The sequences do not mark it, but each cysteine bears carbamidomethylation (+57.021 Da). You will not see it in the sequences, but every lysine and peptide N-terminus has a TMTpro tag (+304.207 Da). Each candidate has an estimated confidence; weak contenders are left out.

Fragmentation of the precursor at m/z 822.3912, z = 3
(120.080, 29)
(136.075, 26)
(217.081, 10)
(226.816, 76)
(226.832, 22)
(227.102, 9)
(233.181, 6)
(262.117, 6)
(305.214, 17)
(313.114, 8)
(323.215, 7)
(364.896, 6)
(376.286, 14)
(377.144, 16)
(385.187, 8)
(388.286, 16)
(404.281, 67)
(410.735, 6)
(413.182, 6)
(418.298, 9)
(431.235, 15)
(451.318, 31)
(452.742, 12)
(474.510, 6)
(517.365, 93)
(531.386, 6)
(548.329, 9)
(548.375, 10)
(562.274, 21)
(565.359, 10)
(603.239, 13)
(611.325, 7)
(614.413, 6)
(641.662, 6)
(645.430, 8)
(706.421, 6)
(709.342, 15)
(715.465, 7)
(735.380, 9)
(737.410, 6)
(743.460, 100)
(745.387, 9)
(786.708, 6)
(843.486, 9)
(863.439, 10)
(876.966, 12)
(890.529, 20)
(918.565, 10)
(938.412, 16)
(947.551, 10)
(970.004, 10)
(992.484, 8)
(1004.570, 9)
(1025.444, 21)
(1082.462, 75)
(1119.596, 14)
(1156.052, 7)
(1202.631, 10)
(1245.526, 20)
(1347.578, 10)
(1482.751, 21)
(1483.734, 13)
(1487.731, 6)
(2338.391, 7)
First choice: VLPEFGGDTYGSDNFMQQR
Chance of being right: 99%
Close rivals: none found
Elemental formula: C102[13C]7H162N26[15N]2O35S
Calculated monoisotopic mass: 2464.1654 Da
Error: -5.5 ppm
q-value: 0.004
Neutral mass: 2464.152 Da
Peak identities:
y3	431.24
y4	562.27
y5	709.34
y7	938.41
y8	1025.44
y9	1082.46
y10	1245.53
b1	404.28
b2	517.37
b3	614.41
b4	743.46
b5	890.53
b6	947.55
b7	1004.57
b8	1119.60
b9-H2O	1202.63
a1	376.29
a4	715.47
int(DT)	217.08
int(PE)	227.10
int(NF)	262.12
int(DNF)	377.14
int(PEFGGD)	603.24
immonium F	120.08
immonium Y	136.08
whole tag	305.21

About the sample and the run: Digestion: trypsin. Run on Orbitrap Fusion Lumos.